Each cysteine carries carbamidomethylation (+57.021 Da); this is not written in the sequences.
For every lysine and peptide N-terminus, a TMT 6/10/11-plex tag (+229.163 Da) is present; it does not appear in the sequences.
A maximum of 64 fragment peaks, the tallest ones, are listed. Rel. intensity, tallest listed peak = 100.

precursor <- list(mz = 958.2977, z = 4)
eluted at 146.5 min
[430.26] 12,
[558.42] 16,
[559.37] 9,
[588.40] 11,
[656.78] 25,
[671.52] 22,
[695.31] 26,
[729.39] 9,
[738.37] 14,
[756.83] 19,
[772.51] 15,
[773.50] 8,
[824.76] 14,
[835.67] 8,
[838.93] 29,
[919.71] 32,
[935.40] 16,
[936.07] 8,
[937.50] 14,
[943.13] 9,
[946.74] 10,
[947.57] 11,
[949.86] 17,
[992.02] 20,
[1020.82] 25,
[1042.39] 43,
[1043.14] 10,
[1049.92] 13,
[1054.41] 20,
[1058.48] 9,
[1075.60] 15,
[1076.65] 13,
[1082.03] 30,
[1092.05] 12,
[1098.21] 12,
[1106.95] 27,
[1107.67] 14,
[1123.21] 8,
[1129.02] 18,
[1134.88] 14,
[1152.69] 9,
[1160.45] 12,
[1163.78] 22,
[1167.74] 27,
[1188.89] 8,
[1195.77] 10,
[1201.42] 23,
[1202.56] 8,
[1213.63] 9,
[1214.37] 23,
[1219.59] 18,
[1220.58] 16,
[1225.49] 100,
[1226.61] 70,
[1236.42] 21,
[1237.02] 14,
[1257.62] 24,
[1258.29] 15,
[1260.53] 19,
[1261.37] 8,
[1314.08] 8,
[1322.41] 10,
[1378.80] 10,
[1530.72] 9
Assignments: y3 +VLK (588.40); y14++ (1042.39); y14+++ (695.31); y15++ +E (1106.95); y15+++ (738.37); y17++ +TL (1213.63); y18++ +S (1257.62); b2 +TV (430.26); b3 +Q (558.42); b4 +L (671.52); b5 +T (772.51); b7 +SS (946.74); b8 +E (1075.60); b17++ (1160.45); b18++ +A (1195.77); b19++ +E (1260.53); b25+++ (1082.03); b8-NH3 (1058.48); b5 M+1 (773.50); b8 M+1 (1076.65)
Likeliest peptide: TVQLTSSELESTLETLKAENQPIRDVLK - 99%
PTMs: only the fixed ones | Monoisotopic mass: 3829.1657 Da | Error: -1.0 ppm | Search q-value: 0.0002 | Protein's organism: Homo sapiens | Precursor neutral mass: 3829.162 Da | Residues whose order the peaks leave open: T1-V2, L9-E10, T12-L13, T15-K17, N20-D25, V26-K28

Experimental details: This one is from Homo sapiens. The sample: fraction: 17. Protease for the digest: trypsin. The instrument in this experiment was Orbitrap Fusion Lumos; ions were fragmented by CID. Expect fragment mass errors of up to 0.5 m/z.